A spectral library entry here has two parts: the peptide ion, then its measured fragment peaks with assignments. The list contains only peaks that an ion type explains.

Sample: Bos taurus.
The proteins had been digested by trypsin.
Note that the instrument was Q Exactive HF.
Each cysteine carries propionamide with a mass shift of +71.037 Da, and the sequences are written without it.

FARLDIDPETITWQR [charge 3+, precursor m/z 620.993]
1140.562=10 [b_10-18],
1057.535=12 [b_9],
1030.531=11 [y_8],
933.476=8 [y_7],
915.472=10 [y_7-18],
831.433=100 [b_7],
804.434=38 [y_6],
716.402=10 [b_6],
703.386=17 [y_5],
603.324=19 [b_5],
590.305=70 [y_4],
571.285=5 [b_10-17^2],
515.772=6 [y_8^2],
506.762=10 [y_8-18^2],
489.256=25 [y_3],
328.150=8 [int(PET)],
310.139=13 [int(PET-18)],
303.178=8 [y_2],
227.102=19 [int(PE)],
215.140=6 [int(TI)],
199.108=11 [int(PE-28)],
187.144=14 [int(TI-28)],
175.119=25 [y_1],
159.092=6 [imm(W)]
Confidence: 0.99